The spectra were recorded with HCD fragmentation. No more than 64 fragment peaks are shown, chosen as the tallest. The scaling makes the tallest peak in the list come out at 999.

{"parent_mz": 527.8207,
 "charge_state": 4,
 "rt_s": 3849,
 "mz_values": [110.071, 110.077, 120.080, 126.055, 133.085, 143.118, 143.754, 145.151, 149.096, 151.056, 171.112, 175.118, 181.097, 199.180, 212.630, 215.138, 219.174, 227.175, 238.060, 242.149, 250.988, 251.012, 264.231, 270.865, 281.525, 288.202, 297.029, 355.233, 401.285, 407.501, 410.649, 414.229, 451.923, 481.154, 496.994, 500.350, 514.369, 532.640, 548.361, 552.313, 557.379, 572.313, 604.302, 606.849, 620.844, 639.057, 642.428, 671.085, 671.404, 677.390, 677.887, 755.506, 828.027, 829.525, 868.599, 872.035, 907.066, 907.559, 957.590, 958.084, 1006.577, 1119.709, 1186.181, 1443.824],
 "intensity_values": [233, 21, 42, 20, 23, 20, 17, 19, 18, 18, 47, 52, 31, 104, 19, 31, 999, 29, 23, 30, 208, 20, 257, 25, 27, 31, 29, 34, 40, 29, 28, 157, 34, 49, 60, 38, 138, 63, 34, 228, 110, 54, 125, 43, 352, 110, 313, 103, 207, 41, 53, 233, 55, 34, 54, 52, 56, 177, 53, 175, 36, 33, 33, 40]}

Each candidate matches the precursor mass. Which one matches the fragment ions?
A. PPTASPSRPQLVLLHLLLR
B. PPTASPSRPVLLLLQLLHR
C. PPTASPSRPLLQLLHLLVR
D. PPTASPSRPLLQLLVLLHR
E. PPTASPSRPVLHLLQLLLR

(E)

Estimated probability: 99%
What each peak is:
175.12  y1 +R
288.20  y2 +L
401.29  y3 +L
514.37  y4 +L
642.43  y5 +Q
755.51  y6 +L
868.60  y7 +L
828.03  y14++
907.07  y16++ +AS
957.59  y17++ +T
671.09  y18+++ +P
552.31  b11++
620.84  b12++ +H
414.23  b12+++
677.39  b13++ +L
451.92  b13+++
355.23  internal-LLQ
110.07  immonium H
677.89  b13++ M+1